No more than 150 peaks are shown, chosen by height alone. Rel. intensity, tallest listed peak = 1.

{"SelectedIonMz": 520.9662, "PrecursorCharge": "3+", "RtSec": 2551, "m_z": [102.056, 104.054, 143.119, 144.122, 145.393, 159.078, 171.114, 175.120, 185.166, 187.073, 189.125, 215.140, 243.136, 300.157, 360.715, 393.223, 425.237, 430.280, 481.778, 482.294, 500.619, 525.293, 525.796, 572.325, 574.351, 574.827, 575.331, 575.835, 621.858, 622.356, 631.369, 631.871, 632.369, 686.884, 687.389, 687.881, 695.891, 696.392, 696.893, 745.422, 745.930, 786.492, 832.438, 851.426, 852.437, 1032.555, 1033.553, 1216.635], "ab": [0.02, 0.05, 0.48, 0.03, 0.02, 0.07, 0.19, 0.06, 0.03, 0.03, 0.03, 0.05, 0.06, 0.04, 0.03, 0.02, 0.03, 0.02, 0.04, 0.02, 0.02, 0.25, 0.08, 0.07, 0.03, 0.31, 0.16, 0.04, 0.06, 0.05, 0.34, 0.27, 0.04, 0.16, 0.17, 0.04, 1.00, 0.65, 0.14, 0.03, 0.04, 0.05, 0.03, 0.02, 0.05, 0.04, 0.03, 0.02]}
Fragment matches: 175.120: y1 +R; 360.715: y5++; 425.237: y6++ +E; 481.778: y7++ +L; 525.293: y8++ +S; 574.827: y9++ +V; 631.369: y10++ +L; 695.891: y11++ +E; 745.422: y12++ +V; 171.114: b2 +AV; 300.157: b3 +E; 574.351: y4-NH3; 832.438: y6-NH3; 1032.555: y8-NH3; 686.884: y11-H2O++; 143.119: a2; 215.140: int. EL-CO; 243.136: int. EL; 102.056: imm(E); 144.122: a2 M+1; 525.796: y8++ M+1; 575.331: y9++ M+1; 575.835: y9++ M+2; 631.871: y10++ M+1; 632.369: y10++ M+2; 687.389: y11-H2O++ M+1; 696.392: y11++ M+1; 696.893: y11++ M+2; 745.930: y12++ M+1; 1033.553: y8-NH3 M+1
Plausible peptides: {"AVELVSLEELFRR": "firm, 99%"}
PTMs: none | Elemental formula: C70H117N19O21 | Monoisotopic mass: 1559.8671 Da | Mass error: +6.2 ppm | Explained intensity: 87% | Precursor neutral mass: 1559.877 Da

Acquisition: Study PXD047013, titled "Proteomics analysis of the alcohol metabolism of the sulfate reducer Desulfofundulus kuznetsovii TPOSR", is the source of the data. Species sampled: Desulfofundulus sp. TPOSR. Recorded for this sample: strain: TPOSR (DSM 110707); genome: GCF_011393055.1; material: cells; treatment: methanol (20 mM) as electron donor; time: mid-exponential phase. Protein digestion was performed with trypsin. Measured on Orbitrap Exploris 480 (HCD).